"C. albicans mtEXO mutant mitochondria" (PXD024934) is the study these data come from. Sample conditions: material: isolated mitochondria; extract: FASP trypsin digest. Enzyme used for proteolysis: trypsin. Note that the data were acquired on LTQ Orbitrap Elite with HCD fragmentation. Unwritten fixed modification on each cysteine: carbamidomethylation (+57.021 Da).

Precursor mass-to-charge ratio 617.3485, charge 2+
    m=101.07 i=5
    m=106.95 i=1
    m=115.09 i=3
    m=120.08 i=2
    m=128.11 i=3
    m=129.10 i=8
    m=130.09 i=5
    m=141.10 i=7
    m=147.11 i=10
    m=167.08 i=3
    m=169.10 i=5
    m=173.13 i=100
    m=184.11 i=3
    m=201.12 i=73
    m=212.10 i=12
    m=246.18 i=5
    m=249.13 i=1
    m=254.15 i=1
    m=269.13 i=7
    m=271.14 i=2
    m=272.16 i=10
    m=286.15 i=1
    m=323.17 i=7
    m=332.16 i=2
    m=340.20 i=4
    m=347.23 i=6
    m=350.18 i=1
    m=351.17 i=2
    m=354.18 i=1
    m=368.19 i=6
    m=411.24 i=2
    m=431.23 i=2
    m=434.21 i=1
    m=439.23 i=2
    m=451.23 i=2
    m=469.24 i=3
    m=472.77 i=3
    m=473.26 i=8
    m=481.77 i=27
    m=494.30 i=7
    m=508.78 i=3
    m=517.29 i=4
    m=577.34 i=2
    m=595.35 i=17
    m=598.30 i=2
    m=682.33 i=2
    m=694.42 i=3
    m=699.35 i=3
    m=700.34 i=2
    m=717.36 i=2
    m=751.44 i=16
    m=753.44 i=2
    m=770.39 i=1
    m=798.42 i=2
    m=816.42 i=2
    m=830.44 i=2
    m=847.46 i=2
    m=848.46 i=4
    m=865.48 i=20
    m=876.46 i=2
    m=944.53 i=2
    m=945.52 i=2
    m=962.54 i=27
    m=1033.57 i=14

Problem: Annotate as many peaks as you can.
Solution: y1 (147.11) | y2 (246.18) | y3 (347.23) | y4 (494.30) | y5 (595.35) | y6 (694.42) | y7 (751.44) | y8 (865.48) | y9 (962.54) | y9++ (481.77) | y10 (1033.57) | y10++ (517.29) | b2 (201.12) | b3 (272.16) | y1-H2O (129.10) | y1-NH3 (130.09) | y5-H2O (577.34) | y8-H2O (847.46) | y8-NH3 (848.46) | y9-H2O (944.53) | y9-H2O++ (472.77) | y9-NH3++ (473.26) | y10-NH3++ (508.78) | b3-H2O (254.15) | a2 (173.13) | AP-CO internal (141.10) | AP internal (169.10) | PN-CO internal (184.11) | PN internal (212.10) | TF internal (249.13) | PNG internal (269.13) | NGV internal (271.14) | TFT-H2O internal (332.16) | TFT internal (350.18) | PNGV internal (368.19) | PNGVT internal (469.24) | immonium F (120.08)

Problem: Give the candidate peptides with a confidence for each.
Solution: TVAPNGVTFTVK (confidence 99%)

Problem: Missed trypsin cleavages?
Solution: No, none.

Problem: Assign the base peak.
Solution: Ion a2 is the peak at m/z 173.13: the first 2 residues (TV), charge 1+, minus CO.